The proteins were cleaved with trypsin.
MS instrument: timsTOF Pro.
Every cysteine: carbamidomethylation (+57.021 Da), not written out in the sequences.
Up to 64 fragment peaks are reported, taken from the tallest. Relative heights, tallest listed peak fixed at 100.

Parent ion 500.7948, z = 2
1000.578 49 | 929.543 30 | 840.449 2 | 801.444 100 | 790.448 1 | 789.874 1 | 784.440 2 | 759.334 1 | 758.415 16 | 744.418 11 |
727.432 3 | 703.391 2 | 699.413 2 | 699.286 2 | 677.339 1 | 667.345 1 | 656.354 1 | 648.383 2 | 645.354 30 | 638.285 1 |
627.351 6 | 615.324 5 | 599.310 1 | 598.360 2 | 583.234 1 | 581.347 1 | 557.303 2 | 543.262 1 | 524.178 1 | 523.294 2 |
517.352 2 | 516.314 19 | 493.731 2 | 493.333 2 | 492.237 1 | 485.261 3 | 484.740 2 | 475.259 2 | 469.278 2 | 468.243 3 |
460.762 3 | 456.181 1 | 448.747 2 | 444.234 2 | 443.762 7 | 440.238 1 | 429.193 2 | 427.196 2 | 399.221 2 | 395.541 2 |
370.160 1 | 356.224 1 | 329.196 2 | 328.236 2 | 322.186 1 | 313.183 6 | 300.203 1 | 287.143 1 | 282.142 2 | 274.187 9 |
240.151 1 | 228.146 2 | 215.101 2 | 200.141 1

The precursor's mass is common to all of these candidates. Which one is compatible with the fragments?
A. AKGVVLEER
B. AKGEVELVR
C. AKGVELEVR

(C)
Looking at matched b and y ions, we get 6 for A, 6 for B and 9 for C.

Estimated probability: 99%
Peak annotations: b2 at 200.14, y2 at 274.19, a4 at 328.24, b4 at 356.22, internal GVEL at 399.22, b5-NH3 at 468.24, y4 at 516.31, b6 at 598.36, y5-H2O at 627.35, y5 at 645.35, y6 at 744.42, y7 at 801.44, y8 at 929.54, p at 1000.58